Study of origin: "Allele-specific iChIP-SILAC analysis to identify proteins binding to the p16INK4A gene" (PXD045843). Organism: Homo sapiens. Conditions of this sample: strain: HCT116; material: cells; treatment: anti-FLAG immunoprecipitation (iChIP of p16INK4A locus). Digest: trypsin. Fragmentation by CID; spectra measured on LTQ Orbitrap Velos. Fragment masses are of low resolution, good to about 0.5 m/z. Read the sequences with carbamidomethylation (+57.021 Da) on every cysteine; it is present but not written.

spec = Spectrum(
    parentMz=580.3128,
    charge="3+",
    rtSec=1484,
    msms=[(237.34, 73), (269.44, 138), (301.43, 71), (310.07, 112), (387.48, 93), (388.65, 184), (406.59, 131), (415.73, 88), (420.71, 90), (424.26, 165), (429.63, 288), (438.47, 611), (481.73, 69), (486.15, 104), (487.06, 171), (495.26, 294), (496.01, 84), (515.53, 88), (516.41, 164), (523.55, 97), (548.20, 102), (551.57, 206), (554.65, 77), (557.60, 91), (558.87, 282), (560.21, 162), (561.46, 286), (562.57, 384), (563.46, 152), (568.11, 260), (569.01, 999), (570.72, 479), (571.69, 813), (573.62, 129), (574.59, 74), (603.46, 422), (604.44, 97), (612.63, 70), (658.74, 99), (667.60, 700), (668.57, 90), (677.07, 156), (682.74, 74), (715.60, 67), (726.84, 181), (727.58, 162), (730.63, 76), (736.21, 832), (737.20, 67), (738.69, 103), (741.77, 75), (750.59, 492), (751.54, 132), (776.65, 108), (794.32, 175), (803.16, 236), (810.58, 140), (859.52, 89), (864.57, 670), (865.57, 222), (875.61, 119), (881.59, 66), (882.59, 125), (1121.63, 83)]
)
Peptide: K[+6.0201]K[+6.0201]HPDASVNFSEFSK[+6.0201]
Assignment confidence: confident, 99%
Calculated mass: 1737.9184 Da
Precursor mass error: -1.1 ppm
Explained intensity: 52%
Source protein: High mobility group protein B1 (HMGB1, P09429)
Residues: 29-43
Organism: Homo sapiens
Residues the ladder does not order: P4-D5, A6-S7, N9-F10, F13-K15
Peak assignments: {"b2": 269.44, "b5++": 310.07, "y3": 387.48, "b3": 406.59, "b8++": 438.47, "y4": 516.41, "y10++": 561.46, "b10++": 569.01, "y5": 603.46, "y5 isotope": 604.44, "b11++": 612.63, "y12++": 667.60, "b12++": 677.07, "y13++": 736.21, "b13-H2O++": 741.77, "y6 or b13++": 750.59, "b7": 776.65, "b14++ or y14-H2O++": 794.32, "y14++": 803.16, "y7": 864.57, "y7 isotope": 865.57, "b8": 875.61, "y10": 1121.63}